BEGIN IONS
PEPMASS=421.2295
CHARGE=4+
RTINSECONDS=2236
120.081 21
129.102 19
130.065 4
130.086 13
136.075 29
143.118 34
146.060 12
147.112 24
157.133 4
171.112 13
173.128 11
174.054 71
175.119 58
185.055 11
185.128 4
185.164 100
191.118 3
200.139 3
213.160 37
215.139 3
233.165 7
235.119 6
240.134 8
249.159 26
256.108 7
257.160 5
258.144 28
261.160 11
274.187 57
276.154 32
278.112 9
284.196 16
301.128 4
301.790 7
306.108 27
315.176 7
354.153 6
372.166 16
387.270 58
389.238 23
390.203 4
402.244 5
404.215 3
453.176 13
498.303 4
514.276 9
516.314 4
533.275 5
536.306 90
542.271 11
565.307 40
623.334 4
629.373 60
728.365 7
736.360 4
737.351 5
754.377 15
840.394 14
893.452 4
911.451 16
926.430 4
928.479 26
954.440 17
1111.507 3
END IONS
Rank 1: VIAVAYHPSNNELVR
Probability correct: 0.99
Not ruled out: n/a
Modifications: none
Formula: C75H120N22O22
Theoretical neutral mass: 1680.8948 Da
Intensity explained: 36%
Protein match: 40S ribosomal protein S8 (SMACR_06264, A0A8S8ZEW7)
Location: 78-92
Protein's organism: Sordaria macrospora
Explained peaks: [(136.08, "imm. Y"), (175.12, "y1"), (185.16, "a2"), (213.16, "b2"), (257.16, "y2-NH3"), (274.19, "y2"), (284.20, "b3"), (372.17, "int(AYH)"), (387.27, "y3"), (498.30, "y4-H2O"), (516.31, "y4"), (533.28, "y9(2+)"), (911.45, "y8-NH3"), (928.48, "y8")]

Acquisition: Sample organism: Sordaria macrospora. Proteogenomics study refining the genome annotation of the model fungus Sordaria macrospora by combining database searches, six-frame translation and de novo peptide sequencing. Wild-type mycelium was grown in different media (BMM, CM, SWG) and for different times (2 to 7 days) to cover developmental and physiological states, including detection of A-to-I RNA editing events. Sample conditions: strain: R19027 (wild type); genotype: wild type; genome: PRJNA391581; material: mycelium; time: 7 days; medium: BMM liquid medium; method: trypsin digestion, pH 8. Digestion of the proteins employed trypsin.